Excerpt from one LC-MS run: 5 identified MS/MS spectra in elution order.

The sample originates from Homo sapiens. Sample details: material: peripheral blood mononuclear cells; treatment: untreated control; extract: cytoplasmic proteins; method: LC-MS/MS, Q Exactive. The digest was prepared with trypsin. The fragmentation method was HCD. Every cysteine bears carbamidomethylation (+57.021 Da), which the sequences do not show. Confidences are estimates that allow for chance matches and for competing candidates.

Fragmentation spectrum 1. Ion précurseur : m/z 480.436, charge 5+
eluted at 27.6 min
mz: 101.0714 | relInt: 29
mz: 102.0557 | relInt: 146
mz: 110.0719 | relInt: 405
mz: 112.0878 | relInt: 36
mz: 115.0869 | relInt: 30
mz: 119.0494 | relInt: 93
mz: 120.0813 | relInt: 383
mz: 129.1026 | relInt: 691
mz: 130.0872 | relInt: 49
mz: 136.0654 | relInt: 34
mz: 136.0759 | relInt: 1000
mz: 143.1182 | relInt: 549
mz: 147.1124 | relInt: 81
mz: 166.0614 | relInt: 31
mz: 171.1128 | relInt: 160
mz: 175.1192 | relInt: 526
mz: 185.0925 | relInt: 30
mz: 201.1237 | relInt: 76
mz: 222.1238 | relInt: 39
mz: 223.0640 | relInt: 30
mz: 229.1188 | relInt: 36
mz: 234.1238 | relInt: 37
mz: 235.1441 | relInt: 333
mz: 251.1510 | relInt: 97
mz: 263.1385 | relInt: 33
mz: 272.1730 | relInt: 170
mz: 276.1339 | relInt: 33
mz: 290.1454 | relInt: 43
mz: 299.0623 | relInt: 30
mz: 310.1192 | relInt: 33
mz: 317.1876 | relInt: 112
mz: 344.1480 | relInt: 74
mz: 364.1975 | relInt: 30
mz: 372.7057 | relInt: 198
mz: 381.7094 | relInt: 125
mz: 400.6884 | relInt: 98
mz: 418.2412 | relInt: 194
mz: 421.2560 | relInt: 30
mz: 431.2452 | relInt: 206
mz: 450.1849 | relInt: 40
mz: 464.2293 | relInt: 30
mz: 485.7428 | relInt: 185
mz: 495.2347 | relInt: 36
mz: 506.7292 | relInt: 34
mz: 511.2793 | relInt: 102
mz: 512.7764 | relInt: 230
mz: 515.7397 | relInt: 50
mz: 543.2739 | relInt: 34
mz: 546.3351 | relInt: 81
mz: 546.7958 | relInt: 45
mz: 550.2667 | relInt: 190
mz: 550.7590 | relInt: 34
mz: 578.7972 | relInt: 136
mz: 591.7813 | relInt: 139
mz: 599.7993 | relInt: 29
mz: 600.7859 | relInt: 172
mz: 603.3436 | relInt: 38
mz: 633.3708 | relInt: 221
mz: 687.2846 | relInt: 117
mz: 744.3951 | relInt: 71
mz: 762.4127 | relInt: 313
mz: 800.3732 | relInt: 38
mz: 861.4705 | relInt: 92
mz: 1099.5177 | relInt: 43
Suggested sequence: [Carbamyl]-AVIHYRDDETMYVESKKDR, probability 90%
Identified fragments: 136.0759 imm(Y), 175.1192 y1+, 110.0719 imm(H), 235.1441 YV-CO internal, 762.4127 y6+, 512.7764 y8++, 633.3708 y5+, 431.2452 y7++, 372.7057 y6-H2O++, 418.2412 y3+, 102.0557 imm(E), 381.7094 y6++, 317.1876 y5++, 251.1510 IH internal, 861.4705 y7+, 546.3351 y4+, 201.1237 VE-CO internal, 744.3951 y6-H2O+, 290.1454 y2+, 229.1188 VE internal, 112.0878 imm(R-NH3), 263.1385 YV internal

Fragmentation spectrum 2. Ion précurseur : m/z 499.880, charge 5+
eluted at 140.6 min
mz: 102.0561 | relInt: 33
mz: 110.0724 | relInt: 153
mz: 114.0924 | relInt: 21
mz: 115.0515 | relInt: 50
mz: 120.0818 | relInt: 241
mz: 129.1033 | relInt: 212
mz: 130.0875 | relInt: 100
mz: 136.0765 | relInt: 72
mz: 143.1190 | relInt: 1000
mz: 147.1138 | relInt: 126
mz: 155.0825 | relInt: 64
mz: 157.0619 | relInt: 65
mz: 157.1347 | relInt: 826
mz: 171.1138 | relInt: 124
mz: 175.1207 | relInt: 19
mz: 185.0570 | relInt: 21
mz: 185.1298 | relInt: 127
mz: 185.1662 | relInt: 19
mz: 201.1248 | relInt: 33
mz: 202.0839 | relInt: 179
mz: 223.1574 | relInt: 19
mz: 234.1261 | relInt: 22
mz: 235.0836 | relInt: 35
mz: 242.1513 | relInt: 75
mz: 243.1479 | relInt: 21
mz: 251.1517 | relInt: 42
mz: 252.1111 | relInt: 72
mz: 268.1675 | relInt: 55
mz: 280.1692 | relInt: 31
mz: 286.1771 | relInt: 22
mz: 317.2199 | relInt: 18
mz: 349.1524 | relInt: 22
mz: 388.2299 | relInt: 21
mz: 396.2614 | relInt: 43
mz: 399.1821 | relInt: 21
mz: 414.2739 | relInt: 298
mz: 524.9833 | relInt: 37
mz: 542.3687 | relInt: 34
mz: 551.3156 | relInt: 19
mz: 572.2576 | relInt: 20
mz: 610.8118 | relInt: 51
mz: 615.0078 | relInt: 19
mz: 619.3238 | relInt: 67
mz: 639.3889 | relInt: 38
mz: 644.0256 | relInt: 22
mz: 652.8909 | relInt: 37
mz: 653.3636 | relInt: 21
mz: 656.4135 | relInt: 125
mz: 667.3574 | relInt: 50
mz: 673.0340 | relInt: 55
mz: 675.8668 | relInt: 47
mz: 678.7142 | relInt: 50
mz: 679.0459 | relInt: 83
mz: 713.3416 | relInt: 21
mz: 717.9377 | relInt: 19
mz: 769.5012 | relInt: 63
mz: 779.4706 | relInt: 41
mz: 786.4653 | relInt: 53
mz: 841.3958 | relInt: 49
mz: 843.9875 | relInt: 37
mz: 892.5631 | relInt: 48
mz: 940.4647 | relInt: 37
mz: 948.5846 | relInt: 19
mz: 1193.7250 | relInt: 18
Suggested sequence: ALGVSNFNHFQIERLLNKPGLK, probability 90%
Identified fragments: 143.1190 LG-CO internal, 157.1347 a2+, 414.2739 y4+, 120.0818 imm(F), 129.1033 y1-H2O+, 202.0839 SN internal, 110.0724 imm(H), 185.1298 b2+, 147.1138 y1+, 656.4135 y6+, 171.1138 LG internal, 130.0875 y1-NH3+, 242.1513 b3+, 252.1111 NH internal, 155.0825 PG internal, 769.5012 y7+, 268.1675 PGL internal, 396.2614 y4-H2O+, 639.3889 y6-NH3+, 940.4647 b9+, 542.3687 y5+, 102.0561 imm(E), 349.1524 SNF internal, 243.1479 NK internal, 399.1821 FNH internal, 317.2199 y3+

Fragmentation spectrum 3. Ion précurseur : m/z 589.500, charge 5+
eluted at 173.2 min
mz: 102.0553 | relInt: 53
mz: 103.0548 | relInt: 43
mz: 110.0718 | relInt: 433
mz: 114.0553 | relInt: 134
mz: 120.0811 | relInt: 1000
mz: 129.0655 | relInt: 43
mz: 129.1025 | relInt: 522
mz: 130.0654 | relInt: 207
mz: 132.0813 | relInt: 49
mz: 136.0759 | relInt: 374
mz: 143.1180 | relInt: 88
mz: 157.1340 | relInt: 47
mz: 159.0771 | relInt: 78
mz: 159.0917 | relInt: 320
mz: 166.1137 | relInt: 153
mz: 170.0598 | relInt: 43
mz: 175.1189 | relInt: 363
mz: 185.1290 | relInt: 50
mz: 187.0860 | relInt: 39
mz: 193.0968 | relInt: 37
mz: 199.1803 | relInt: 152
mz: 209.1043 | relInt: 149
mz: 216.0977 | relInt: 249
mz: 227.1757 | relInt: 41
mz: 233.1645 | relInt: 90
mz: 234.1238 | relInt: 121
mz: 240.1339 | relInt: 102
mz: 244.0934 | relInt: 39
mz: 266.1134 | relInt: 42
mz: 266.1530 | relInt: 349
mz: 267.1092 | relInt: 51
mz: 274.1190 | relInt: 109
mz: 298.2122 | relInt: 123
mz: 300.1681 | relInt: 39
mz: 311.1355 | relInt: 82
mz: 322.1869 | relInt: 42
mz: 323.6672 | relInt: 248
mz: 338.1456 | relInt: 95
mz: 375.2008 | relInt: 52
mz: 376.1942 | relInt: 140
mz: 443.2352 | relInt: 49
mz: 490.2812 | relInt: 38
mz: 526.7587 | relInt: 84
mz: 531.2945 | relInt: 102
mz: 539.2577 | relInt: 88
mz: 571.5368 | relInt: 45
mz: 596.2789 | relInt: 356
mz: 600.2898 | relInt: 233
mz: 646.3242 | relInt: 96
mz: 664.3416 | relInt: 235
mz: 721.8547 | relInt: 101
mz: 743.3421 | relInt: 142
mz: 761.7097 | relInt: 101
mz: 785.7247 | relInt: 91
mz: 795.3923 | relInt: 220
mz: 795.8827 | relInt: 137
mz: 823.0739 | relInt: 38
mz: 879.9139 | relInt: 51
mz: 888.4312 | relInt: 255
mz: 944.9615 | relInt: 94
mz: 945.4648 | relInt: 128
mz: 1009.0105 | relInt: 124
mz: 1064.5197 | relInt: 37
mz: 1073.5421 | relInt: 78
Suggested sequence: [Carbamyl]-ATNFLAHEKIWFDKFKYDDAERR, probability 90%
Identified fragments: 120.0811 imm(F), 110.0718 imm(H), 136.0759 imm(Y), 175.1189 y1+, 266.1530 y4++, 159.0917 imm(W), 888.4312 y13++, 216.0977 b2+, 323.6672 y5++, 664.3416 y10++, 600.2898 y9++, 795.3923 y12++, 166.1137 y2++, 209.1043 AH internal, 743.3421 y6-H2O+, 945.4648 y14++ iso1, 1009.0105 y15++, 531.2945 y4+, 721.8547 y11++, 761.7097 y17+++, 646.3242 y5+, 338.1456 AHE internal, 944.9615 y14++, 526.7587 y8++, 1073.5421 y16++, 102.0553 imm(E), 375.2008 NFL internal, 879.9139 y13-NH3++, 267.1092 HE internal, 185.1290 LA internal, 443.2352 y10+++, 157.1340 LA-CO internal, 322.1869 LAH internal, 300.1681 IW internal, 823.0739 y19+++, 1064.5197 y16-H2O++

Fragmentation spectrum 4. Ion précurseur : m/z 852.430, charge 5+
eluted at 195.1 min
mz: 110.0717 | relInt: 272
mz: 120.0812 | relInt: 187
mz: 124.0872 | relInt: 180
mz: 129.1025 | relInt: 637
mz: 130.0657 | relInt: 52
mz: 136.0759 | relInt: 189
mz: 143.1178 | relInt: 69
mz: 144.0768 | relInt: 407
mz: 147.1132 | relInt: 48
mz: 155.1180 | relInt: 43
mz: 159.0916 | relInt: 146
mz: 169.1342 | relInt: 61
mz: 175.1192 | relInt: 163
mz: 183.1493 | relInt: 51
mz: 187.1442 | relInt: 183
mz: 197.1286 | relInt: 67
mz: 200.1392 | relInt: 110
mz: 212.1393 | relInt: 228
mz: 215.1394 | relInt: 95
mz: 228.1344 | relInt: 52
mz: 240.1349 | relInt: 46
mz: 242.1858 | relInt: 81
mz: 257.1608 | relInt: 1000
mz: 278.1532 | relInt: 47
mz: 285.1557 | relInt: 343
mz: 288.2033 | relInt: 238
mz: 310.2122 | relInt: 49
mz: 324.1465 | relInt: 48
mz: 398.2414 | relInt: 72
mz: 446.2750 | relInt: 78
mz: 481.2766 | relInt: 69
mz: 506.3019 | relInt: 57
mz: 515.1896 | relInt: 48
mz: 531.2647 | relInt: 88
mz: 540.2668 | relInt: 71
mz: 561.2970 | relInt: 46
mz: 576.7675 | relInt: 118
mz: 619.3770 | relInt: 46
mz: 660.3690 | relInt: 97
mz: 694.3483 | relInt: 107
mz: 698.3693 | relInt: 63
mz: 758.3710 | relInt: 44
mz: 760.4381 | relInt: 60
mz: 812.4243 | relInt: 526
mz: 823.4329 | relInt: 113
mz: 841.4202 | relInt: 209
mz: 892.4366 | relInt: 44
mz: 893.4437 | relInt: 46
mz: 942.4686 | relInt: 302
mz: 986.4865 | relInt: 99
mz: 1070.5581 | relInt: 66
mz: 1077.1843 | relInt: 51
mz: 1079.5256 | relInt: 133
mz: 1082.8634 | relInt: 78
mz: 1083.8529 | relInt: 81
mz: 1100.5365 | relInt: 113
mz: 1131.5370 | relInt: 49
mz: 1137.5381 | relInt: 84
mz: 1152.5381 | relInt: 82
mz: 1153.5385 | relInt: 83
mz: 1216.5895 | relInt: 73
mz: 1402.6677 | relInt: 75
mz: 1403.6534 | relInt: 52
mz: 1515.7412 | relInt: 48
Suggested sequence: RGILTLKYPMEHGIITNWDDMEKIWHHTFYNELR via the M+1 peak, probability 85%; anything else, probability 15%
Identified fragments: 942.4686 y7+, 110.0717 imm(H), 288.2033 y2+, 212.1393 b4-NH3++, 841.4202 y6+, 136.0759 imm(Y), 120.0812 imm(F), 175.1192 y1+, 159.0916 imm(W), 1079.5256 y8+, 694.3483 y5+, 531.2647 y8-H2O++, 1402.6677 y10+, 1216.5895 y9+, 540.2668 y8++, 1515.7412 y11+, 758.3710 y11++

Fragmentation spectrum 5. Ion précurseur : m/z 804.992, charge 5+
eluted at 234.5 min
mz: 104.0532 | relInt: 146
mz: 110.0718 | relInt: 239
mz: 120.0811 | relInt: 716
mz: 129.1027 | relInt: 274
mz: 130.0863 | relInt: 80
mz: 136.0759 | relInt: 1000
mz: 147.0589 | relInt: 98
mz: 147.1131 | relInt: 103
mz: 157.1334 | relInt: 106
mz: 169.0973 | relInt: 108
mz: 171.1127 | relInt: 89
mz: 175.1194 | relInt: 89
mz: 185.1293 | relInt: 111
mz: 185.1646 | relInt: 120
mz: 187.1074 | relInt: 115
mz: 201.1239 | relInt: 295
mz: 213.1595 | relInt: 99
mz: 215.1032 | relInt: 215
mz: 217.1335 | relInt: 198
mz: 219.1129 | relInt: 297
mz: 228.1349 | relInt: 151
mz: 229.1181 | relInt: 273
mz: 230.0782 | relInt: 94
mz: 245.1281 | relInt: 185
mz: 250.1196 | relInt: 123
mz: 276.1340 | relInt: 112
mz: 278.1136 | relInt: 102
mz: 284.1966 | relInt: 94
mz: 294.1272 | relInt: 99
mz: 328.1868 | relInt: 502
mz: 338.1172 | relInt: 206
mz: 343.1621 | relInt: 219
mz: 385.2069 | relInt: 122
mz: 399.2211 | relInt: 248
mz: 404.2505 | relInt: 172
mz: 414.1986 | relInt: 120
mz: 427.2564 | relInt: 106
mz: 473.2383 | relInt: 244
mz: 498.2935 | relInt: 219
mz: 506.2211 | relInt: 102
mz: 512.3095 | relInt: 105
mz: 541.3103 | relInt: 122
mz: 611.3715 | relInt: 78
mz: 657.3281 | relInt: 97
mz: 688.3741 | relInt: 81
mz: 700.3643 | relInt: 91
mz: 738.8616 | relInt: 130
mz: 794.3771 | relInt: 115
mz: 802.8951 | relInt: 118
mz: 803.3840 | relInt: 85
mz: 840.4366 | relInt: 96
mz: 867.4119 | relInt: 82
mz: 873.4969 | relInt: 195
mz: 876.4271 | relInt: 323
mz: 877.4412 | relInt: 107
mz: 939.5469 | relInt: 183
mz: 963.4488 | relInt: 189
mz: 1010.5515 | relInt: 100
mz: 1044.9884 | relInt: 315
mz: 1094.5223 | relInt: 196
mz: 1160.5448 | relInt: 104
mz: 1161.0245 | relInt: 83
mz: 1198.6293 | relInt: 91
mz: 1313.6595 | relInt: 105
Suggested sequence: [Carbamyl]-VDIVAINDPFIDLNYMVYMFQYDSTHGKFHGTVK, probability 90%
Identified fragments: 136.0759 imm(Y), 120.0811 imm(F), 328.1868 DIV internal, 876.4271 y15++, 129.1027 y1-H2O+, 399.2211 DIVA internal, 473.2383 DPFI internal, 110.0718 imm(H), 343.1621 IND internal, 873.4969 y8+, 404.2505 y4+, 104.0532 imm(M), 738.8616 y13++, 541.3103 y5+, 414.1986 AIND internal, 802.8951 y14++, 794.3771 y14-NH3++, 1313.6595 y12+, 147.1131 y1+, 506.2211 DLNY internal, 1010.5515 y9+, 657.3281 y12++, 284.1966 IVA internal, 1198.6293 y11+, 700.3643 PFIDLN internal, 867.4119 y15-H2O++, 688.3741 y6+, 130.0863 y1-NH3+